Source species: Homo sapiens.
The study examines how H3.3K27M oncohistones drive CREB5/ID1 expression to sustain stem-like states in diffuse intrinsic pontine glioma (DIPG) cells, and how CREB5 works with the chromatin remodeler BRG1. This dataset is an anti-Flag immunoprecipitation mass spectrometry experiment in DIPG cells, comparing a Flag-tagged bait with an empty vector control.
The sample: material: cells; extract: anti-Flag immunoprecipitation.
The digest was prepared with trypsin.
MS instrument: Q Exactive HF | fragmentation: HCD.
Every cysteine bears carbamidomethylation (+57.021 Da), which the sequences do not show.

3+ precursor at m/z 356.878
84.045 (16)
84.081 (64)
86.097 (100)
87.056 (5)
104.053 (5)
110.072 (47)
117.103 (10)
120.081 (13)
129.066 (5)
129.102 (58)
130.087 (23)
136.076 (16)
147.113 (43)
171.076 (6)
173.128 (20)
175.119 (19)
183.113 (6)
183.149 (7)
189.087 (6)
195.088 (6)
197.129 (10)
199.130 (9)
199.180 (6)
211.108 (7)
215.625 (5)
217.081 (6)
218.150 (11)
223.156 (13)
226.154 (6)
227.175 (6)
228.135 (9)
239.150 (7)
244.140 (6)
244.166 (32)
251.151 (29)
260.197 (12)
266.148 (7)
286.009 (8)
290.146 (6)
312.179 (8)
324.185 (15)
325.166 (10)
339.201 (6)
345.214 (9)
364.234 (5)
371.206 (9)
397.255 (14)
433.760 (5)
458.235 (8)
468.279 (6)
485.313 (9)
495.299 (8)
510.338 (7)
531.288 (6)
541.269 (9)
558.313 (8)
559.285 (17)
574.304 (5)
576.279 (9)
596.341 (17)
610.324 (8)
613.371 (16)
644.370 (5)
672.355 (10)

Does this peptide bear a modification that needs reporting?
None to report.

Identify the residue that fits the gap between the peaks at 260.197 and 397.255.
The residue matching the gap of 137.058 is histidine (H), residue mass 137.059.

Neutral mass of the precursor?
1067.612 Da, i.e. (m/z − 1.00728) × 3.

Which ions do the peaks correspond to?
147.113 y1; 260.197 y2; 397.255 y3; 199.130 y3^2+; 510.338 y4; 371.206 b3; 458.235 b4; 559.285 b5; 672.355 b6; 129.102 y1-18; 130.087 y1-17; 239.150 b2-17; 120.081 b2-17^2+; 541.269 b5-18; 531.288 a5; 644.370 a6; 364.234 internal LHL; 84.081 immonium K-17; 86.097 immonium L/I; 110.072 immonium H

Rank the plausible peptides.
VRDSTLHLK
Reliability: almost certain, 99%